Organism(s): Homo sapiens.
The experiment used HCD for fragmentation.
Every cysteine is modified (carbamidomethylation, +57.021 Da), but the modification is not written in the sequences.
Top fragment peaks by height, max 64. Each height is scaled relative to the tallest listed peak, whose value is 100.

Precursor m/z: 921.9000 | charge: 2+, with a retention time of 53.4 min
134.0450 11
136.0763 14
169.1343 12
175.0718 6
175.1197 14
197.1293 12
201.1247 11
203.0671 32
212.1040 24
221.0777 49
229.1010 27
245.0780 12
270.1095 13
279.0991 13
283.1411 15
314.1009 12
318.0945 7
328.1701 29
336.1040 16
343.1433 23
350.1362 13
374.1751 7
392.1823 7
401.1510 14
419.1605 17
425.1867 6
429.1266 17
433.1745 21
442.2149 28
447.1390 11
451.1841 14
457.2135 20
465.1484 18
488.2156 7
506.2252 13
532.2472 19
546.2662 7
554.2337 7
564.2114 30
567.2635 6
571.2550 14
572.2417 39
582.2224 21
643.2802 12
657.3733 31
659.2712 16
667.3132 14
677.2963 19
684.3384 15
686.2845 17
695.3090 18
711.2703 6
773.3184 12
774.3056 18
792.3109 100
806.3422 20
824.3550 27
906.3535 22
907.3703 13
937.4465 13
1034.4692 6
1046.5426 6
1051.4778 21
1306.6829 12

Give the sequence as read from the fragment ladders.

Precursor m/z = 921.9000, charge = 2+, neutral mass = 1841.785 Da.

y ions: C-terminus first, starting mass water plus a proton (19.018):
y1 134.0450: +115.0272 = D
y2 221.0777: +87.0327 = S
y3 336.1040: +115.0263 = D
y4 465.1484: +129.0444 = E
y5 564.2114: +99.0630 = V
y7 792.3109: +228.0995 = a gap that fits D + L/I, or E + V, or M + P, or N + N (order open)
y8 906.3535: +114.0426 = N
Delta mass, final y ion to intact peptide (MH+): 936.44 = residues not identified by this step

b ladder as read from the N-terminus, with a proton (1.007) as the base:
b2 279.0991: +278.0918 = a gap that fits D + Y, or F + M, or M + M(+15.99) (order open)
b3 350.1362: +71.0371 = A
b4 451.1841: +101.0479 = T
b5 582.2224: +131.0383 = M
b6 695.3090: +113.0866 = L/I
b7 824.3550: +129.0460 = E
b8 937.4465: +113.0915 = L/I
b9 1051.4778: +114.0313 = N

Combined: (278.0918 Da)ATMLELN(228.0995 Da)VEDSD. These steps give only the mass of each gap. Each L may be isoleucine.

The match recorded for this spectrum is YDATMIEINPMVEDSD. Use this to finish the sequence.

278.0918 = YD (calculated 278.090)
228.0995 = PM (calculated 228.093)
Total: 1841.770 Da calculated, 1841.785 Da from the precursor.

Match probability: 0.99
Ion assignments:
m/z 134.0450: y1
m/z 136.0763: imm. Y
m/z 203.0671: y2-18
m/z 212.1040: internal NP
m/z 221.0777: y2
m/z 229.1010: internal PM
m/z 245.0780: internal ED
m/z 279.0991: b2
m/z 318.0945: y3-18
m/z 328.1701: internal PMV
m/z 336.1040: y3
m/z 343.1433: internal NPM
m/z 350.1362: b3
m/z 374.1751: internal MIE
m/z 419.1605: internal DATM
m/z 433.1745: b4-18
m/z 442.2149: internal NPMV
m/z 447.1390: y4-18
m/z 451.1841: b4
m/z 457.2135: internal PMVE
m/z 465.1484: y4
m/z 554.2337: a5
m/z 564.2114: y5
m/z 572.2417: internal PMVED
m/z 582.2224: b5
m/z 659.2712: internal PMVEDS
m/z 667.3132: a6
m/z 677.2963: b6-18
m/z 695.3090: b6
m/z 774.3056: y7-18
m/z 792.3109: y7
m/z 806.3422: b7-18
m/z 824.3550: b7
m/z 906.3535: y8
m/z 937.4465: b8
m/z 1051.4778: b9